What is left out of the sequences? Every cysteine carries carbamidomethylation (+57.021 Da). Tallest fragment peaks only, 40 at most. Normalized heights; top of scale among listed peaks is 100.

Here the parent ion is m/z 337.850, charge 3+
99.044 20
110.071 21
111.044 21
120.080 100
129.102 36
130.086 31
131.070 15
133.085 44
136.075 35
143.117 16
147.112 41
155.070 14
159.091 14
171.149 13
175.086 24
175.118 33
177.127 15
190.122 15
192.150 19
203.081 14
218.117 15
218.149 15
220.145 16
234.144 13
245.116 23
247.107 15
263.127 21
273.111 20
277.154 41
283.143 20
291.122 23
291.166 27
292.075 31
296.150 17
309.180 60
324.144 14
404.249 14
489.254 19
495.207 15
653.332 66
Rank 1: HWGGGILGSK
Estimated probability: 99%
Chemical formula: C46H70N14O12 | Calculated monoisotopic mass: 1010.5298 Da | Share of listed intensity explained: 24% | Protein's organism: Drosophila melanogaster | Precursor neutral mass: 1010.528 Da | Stretches of unproven order: H1-W2
Annotated peaks:
147.11 y1
234.14 y2
291.17 y3
404.25 y4
324.14 b2
495.21 b5
129.10 y1-H2O
130.09 y1-NH3
296.15 a2
110.07 Imm-H
159.09 Imm-W

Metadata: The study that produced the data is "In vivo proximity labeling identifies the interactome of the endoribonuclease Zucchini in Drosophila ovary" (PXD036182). The material is from Drosophila melanogaster. Experimental condition: material: ovary; extract: streptavidin-enriched biotinylated peptides. Protein cleavage by trypsin. MS2 spectra: HCD, acquired on Orbitrap Eclipse.